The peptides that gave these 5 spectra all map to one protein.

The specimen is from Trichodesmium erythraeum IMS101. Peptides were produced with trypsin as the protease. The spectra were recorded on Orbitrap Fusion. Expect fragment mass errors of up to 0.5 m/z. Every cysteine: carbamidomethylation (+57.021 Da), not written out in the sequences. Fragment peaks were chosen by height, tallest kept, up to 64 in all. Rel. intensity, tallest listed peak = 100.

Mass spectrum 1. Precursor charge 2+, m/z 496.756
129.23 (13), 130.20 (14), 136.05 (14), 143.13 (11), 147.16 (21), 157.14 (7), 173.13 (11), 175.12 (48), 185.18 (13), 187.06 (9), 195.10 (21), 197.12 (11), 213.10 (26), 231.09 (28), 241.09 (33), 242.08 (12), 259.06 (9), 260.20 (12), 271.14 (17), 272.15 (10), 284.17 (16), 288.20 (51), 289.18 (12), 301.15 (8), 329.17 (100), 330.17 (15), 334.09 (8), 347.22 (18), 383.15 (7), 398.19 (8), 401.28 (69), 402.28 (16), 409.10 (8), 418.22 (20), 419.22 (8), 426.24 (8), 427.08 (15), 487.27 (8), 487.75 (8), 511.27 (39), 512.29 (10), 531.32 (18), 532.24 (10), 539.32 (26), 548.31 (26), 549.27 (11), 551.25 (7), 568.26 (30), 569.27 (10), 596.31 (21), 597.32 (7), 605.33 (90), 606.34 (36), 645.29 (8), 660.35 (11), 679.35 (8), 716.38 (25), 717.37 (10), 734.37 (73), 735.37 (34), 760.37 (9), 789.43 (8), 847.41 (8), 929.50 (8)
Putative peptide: EEEGFIIR (near certain)
Annotated peaks:
y5: 605.33
y6: 734.37
y3: 401.28
y2: 288.20
y1: 175.12
y5 isotope: 606.34
y6 isotope: 735.37
b2-H2O: 241.09
a2: 231.09
y4: 548.31
y6-H2O: 716.38
y4-NH3: 531.32
y2-NH3: 271.14
y3 isotope: 402.28
b4-H2O: 427.08
y4 isotope: 549.27
b2: 259.06
precursor-H2O++: 487.75
y3-H2O: 383.15
y1-H2O: 157.14

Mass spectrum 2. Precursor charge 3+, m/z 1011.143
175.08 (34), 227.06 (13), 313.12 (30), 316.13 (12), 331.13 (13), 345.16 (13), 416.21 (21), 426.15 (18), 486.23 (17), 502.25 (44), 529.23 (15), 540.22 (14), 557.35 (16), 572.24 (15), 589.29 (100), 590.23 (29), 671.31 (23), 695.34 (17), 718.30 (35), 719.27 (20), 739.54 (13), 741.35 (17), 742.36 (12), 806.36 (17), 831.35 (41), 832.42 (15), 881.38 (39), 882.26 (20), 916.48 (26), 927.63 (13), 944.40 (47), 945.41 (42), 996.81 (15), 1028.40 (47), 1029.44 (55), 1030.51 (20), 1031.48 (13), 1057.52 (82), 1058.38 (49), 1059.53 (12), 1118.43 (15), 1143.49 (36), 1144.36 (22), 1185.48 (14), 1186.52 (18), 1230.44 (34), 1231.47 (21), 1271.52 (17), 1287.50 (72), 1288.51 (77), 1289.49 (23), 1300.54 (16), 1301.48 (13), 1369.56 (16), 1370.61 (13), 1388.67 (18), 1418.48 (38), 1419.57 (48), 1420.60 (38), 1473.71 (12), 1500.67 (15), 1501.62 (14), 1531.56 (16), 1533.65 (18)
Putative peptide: SRIEANCIIQDSLLMGSDFYESPTER (near certain)
Annotated peaks:
y5: 589.29
b9: 1057.52
y11: 1287.50
b9 isotope: 1058.38
y8: 1028.40
b8: 944.40
y4: 502.25
b7: 831.35
y7: 881.38
y12: 1418.48
y9: 1143.49
y6: 718.30
y1: 175.08
y10: 1230.44
y5 isotope: 590.23
a8: 916.48
b6: 671.31
y9 isotope: 1144.36
y10 isotope: 1231.47
b7++: 416.21
y6 isotope: 719.27
y7 isotope: 882.26
b4: 486.23
b5: 557.35
b12-H2O: 1369.56
y13: 1531.56
b11: 1300.54
b7 isotope: 832.42
y5-NH3 or y9++: 572.24
b13: 1500.67
b9++ or a5: 529.23
b13 isotope: 1501.62
b5-NH3: 540.22
b10: 1185.48
b2-NH3: 227.06
b11 isotope: 1301.48

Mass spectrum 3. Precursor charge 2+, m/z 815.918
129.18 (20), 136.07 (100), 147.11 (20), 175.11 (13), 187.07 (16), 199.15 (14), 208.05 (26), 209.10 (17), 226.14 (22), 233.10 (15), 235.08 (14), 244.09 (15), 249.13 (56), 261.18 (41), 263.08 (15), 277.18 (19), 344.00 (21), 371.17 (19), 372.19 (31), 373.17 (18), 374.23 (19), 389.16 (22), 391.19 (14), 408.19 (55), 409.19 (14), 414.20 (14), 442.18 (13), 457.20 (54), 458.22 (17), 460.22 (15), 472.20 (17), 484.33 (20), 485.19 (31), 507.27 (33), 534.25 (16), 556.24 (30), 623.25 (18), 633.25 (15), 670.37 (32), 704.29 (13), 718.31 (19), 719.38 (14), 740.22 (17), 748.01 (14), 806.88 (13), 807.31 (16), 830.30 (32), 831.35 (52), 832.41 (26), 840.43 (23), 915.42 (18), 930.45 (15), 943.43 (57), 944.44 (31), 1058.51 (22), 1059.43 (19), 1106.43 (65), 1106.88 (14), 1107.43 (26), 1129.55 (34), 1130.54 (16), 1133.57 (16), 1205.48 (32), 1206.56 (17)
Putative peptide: QPYIASMGIYVFNK (near certain)
Annotated peaks:
imm Y: 136.07
b10-H2O: 1106.43
b9-H2O: 943.43
y3: 408.19
b8-NH3: 831.35
y2: 261.18
y10: 1129.55
y4: 507.27
b8-H2O: 830.30
y5: 670.37
b3-NH3: 372.19
b9-H2O isotope: 944.44
b4-NH3: 485.19
b5-NH3: 556.24
b2-H2O: 208.05
b8-NH3 isotope: 832.41
y7: 840.43
b3: 389.16
b2: 226.14
y9: 1058.51
y1: 147.11
y1-H2O: 129.18
b4-H2O: 484.33
y9 isotope: 1059.43
b3-H2O: 371.17
y10 isotope: 1130.54
y2-NH3: 244.09
y3-NH3: 391.19
y3 isotope: 409.19
precursor-H2O++: 806.88

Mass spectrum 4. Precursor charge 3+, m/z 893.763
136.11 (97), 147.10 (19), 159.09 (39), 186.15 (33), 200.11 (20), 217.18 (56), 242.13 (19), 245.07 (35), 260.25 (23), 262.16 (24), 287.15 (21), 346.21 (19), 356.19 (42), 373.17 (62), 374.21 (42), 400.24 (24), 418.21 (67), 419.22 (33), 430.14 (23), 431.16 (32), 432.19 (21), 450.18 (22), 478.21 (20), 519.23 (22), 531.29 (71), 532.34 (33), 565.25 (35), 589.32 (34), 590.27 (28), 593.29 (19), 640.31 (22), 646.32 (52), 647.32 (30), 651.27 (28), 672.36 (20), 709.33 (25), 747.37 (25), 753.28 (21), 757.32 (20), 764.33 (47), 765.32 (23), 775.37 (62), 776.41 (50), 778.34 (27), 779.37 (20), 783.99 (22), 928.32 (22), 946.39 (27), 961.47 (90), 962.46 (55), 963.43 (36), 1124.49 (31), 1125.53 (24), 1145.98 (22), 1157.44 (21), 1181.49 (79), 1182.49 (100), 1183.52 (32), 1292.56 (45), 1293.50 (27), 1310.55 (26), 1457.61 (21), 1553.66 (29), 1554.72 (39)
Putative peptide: SAQSYNLQAYPFQGYWEDIGTIK (near certain)
Annotated peaks:
imm Y: 136.11
y8: 961.47
y10: 1181.49
y5: 531.29
y4: 418.21
y7: 775.37
y8 isotope: 962.46
y6: 646.32
b7: 764.33
imm W: 159.09
y5 isotope: 532.34
y9: 1124.49
y13: 1553.66
b6: 651.27
b9-NH3: 946.39
b14++: 778.34
b7-NH3: 747.37
y9 isotope: 1125.53
y4-H2O: 400.24
b7 isotope: 765.32
y2: 260.25
b5-H2O: 519.23
b3: 287.15
y7-H2O: 757.32
a4: 346.21
y2-H2O: 242.13
y1: 147.10

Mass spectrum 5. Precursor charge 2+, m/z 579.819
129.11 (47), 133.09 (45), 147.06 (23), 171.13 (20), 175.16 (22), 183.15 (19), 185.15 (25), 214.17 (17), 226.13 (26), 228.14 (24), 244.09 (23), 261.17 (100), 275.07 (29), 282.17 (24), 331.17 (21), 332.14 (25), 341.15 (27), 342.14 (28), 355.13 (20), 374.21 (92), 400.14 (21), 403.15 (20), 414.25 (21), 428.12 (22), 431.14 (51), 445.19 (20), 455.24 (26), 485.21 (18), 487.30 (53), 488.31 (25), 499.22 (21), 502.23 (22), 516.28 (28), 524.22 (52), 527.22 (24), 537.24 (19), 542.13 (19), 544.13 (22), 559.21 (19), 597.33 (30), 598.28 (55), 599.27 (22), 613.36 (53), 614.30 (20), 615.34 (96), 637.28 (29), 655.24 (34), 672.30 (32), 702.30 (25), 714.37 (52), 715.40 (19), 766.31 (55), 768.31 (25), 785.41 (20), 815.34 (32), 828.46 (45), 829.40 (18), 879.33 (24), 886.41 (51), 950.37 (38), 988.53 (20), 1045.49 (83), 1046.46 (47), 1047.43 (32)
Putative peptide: IGCNVQIINK (near certain)
Annotated peaks:
y2: 261.17
y5: 615.34
y3: 374.21
y9: 1045.49
y4: 487.30
y6: 714.37
y1-H2O: 129.11
y9 isotope: 1046.46
y7: 828.46
b6-NH3: 655.24
b6: 672.30
a5: 516.28
b7-NH3: 768.31
b5-NH3: 527.22
y2-NH3: 244.09
y1: 147.06
b5: 544.13
b4-NH3: 428.12
b3: 331.17
b4: 445.19
y8: 988.53
b7: 785.41
b2: 171.13
y6 isotope: 715.40
y7 isotope: 829.40

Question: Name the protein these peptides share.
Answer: Glucose-1-phosphate adenylyltransferase (Tery_4395, Q10WJ1).

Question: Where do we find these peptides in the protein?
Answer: QPYIASMGIYVFNK (204-217), SAQSYNLQAYPFQGYWEDIGTIK (240-262), SRIEANCIIQDSLLMGSDFYESPTER (330-355), IGCNVQIINK (385-394), EEEGFIIR (403-410).

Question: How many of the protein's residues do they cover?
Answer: A total of 81 of 428 residues (19%).